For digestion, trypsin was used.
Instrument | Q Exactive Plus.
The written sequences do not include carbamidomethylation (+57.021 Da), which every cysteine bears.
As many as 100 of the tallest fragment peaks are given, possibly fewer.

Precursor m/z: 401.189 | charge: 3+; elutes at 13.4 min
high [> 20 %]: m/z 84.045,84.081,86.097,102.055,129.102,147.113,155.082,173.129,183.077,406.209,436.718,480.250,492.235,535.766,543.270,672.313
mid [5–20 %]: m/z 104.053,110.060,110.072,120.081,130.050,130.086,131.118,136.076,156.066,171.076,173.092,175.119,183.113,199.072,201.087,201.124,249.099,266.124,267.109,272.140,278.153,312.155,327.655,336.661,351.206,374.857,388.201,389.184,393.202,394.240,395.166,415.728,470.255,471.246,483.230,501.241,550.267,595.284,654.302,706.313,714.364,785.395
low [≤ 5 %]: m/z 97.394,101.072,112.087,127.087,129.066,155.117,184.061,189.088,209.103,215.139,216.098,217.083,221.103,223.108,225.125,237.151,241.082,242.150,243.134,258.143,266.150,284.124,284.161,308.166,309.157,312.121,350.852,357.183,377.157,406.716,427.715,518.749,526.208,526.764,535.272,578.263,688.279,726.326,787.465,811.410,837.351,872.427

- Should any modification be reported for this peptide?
  No.

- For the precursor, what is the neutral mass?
  Using (m/z − 1.00728) × 3, the mass is 1200.545 Da.

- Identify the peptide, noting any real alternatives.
  EAESIEHQMK
P(correct): 99%

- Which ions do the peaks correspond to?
  86.097 is immonium L/I | 492.235 is y8-H2O^2+ | 102.055 is a1 | 173.129 is SI-CO internal | 129.102 is y1-H2O | 84.045 is immonium E-H2O | 84.081 is immonium K-NH3 | 672.313 is y5 | 436.718 is y7^2+ | 183.077 is b2-H2O | 147.113 is y1 | 406.209 is y3 | 543.270 is y4 | 130.086 is y1-NH3 | 327.655 is y5-H2O^2+ | 110.072 is immonium H | 393.202 is y6^2+ | 173.092 is a2 | 201.124 is SI internal | 336.661 is y5^2+ | 249.099 is EH-H2O internal | 654.302 is y5-H2O | 278.153 is y2 | 199.072 is ES-H2O internal | 501.241 is y8^2+ | 389.184 is y3-NH3 | 183.113 is SI-H2O internal | 388.201 is y3-H2O | 272.140 is y4^2+ | 395.166 is EHQ internal | 201.087 is b2 | 785.395 is y6 | 266.124 is HQ internal | 104.053 is immonium M | 267.109 is EH internal | 377.157 is EHQ-H2O internal | 215.139 is IE-CO internal | 526.208 is EHQM internal | 427.715 is y7-H2O^2+ | 217.083 is ES internal | 189.088 is ES-CO internal | 312.121 is b3-H2O | 101.072 is immonium Q | 243.134 is IE internal | 225.125 is IE-H2O internal | 872.427 is y7

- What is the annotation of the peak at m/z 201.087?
  That's b2 at m/z 201.087, in other words the first 2 residues (EA), charge 1+.

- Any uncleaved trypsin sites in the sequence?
  Zero.

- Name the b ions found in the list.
  b2.